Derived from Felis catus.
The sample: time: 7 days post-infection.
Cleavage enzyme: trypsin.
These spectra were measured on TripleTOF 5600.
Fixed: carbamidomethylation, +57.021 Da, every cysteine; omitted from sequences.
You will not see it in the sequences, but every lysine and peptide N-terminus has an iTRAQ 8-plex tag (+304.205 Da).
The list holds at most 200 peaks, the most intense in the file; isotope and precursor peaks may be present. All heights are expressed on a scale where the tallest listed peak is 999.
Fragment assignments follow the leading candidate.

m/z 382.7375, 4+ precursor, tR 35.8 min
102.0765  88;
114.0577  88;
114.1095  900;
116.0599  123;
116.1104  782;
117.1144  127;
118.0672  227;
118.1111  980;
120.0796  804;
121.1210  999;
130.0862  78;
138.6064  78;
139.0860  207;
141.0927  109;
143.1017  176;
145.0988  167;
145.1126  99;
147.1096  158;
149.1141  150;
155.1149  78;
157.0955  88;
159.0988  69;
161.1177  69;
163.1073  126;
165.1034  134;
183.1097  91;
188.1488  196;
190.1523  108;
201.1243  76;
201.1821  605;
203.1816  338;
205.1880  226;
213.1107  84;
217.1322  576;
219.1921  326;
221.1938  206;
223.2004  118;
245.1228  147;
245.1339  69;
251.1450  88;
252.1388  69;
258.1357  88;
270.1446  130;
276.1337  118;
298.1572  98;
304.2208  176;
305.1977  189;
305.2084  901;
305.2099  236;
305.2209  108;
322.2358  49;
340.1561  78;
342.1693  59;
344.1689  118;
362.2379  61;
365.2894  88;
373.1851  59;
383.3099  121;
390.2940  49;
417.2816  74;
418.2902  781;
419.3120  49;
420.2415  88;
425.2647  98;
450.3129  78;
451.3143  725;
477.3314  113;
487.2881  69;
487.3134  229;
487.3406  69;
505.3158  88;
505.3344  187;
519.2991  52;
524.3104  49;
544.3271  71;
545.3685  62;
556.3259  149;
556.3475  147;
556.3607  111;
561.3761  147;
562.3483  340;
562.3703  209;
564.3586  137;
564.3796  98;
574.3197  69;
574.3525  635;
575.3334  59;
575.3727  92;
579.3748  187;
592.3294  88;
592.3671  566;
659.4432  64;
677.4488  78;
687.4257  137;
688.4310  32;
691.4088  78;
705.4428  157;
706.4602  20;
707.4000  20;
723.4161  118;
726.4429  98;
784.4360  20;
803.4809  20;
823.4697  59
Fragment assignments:
| m/z | ion |
|---|---|
| 121.1210 | reporter |
| 118.1111 | reporter |
| 114.1095 | reporter |
| 116.1104 | reporter |
| 418.2902 | b1 |
| 451.3143 | y1 |
| 574.3525 | b3-H2O |
| 592.3671 | b3 |
| 562.3483 | y2-NH3 |
| 305.2099 | cleaved tag |
| 487.3134 | b2-H2O |
| 505.3344 | b2 |
| 579.3748 | y2 |
| 705.4428 | b4 |
| 564.3586 | a3 |
| 687.4257 | b4-H2O |
| 117.1144 | reporter |
| 477.3314 | a2 |
| 726.4429 | y3 |
| 677.4488 | a4 |
| 373.1851 | internal-PFQ |
| 390.2940 | a1 |
| 688.4310 | b4-H2O isotope |
Plausible peptides:
- LSSLPFQK: secure
Mods: only the fixed ones
Chemical formula: C57[13C]14H118N16[15N]2O18
Matched intensity: 43%
Bond coverage: 7 of 7
From protein: NTF2-related export protein (NUTF2, A0ABI7W8F0)
Residues: 79-86
Precursor neutral mass: 1526.921 Da
Stretches of unproven order: none